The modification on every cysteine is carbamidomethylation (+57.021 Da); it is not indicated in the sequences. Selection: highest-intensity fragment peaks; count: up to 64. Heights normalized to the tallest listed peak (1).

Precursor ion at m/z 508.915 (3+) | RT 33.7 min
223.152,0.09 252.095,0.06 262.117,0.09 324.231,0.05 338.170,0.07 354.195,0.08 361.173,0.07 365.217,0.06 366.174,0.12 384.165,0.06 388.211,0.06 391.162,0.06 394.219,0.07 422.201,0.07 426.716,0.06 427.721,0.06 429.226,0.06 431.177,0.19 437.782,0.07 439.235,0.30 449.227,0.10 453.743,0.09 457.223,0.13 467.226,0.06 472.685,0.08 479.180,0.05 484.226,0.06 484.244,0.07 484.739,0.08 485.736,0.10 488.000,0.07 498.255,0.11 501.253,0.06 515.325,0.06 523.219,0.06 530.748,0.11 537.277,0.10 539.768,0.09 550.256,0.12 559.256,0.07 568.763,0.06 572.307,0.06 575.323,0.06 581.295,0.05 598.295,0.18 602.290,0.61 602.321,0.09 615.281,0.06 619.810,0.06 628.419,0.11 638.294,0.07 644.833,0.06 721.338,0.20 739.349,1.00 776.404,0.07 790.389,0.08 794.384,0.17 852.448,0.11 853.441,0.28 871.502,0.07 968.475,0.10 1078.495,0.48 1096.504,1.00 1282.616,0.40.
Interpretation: ELSVEDLHYTYR (almost certain, 99%)
Mods: none
Elemental formula: C68H101N17O23
Theoretical neutral mass: 1523.7256 Da
Matched intensity: 54%
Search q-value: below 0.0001
Protein match: UDP-N-acetylenolpyruvoylglucosamine reductase (murB, B8H085)
Matched peaks:
223.152,0.09[unknown] 252.095,0.06[unknown] 262.117,0.09[unknown] 324.231,0.05[unknown] 338.170,0.07[unknown] 354.195,0.08[unknown] 361.173,0.07[y5-H2O(2+)] 365.217,0.06[unknown] 366.174,0.12[unknown] 384.165,0.06[unknown] 388.211,0.06[unknown] 391.162,0.06[unknown] 394.219,0.07[unknown] 422.201,0.07[y3-NH3] 426.716,0.06[y6(2+)] 427.721,0.06[unknown] 429.226,0.06[unknown] 431.177,0.19[internal SVED] 437.782,0.07[unknown] 439.235,0.30[y3] 449.227,0.10[unknown] 453.743,0.09[unknown] 457.223,0.13[unknown] 467.226,0.06[unknown] 472.685,0.08[unknown] 479.180,0.05[unknown] 484.226,0.06[unknown] 484.244,0.07[y7(2+)] 484.739,0.08[unknown] 485.736,0.10[unknown] 488.000,0.07[unknown] 498.255,0.11[unknown] 501.253,0.06[unknown] 515.325,0.06[unknown] 523.219,0.06[unknown] 530.748,0.11[unknown] 537.277,0.10[unknown] 539.768,0.09[unknown] 550.256,0.12[unknown] 559.256,0.07[unknown] 568.763,0.06[unknown] 572.307,0.06[unknown] 575.323,0.06[unknown] 581.295,0.05[unknown] 598.295,0.18[y9(2+)] 602.290,0.61[y4] 602.321,0.09[unknown] 615.281,0.06[unknown] 619.810,0.06[unknown] 628.419,0.11[unknown] 638.294,0.07[unknown] 644.833,0.06[unknown] 721.338,0.20[y5-H2O] 739.349,1.00[y5] 776.404,0.07[unknown] 790.389,0.08[unknown] 794.384,0.17[unknown] 852.448,0.11[y6] 853.441,0.28[unknown] 871.502,0.07[unknown] 968.475,0.10[unknown] 1078.495,0.48[y8-H2O] 1096.504,1.00[y8] 1282.616,0.40[y10].

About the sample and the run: The biological source of the sample is Caulobacter vibrioides NA1000. Sample conditions: strain: NA1000; material: whole cells. The proteins underwent trypsin digestion. MS/MS acquired on timsTOF Pro.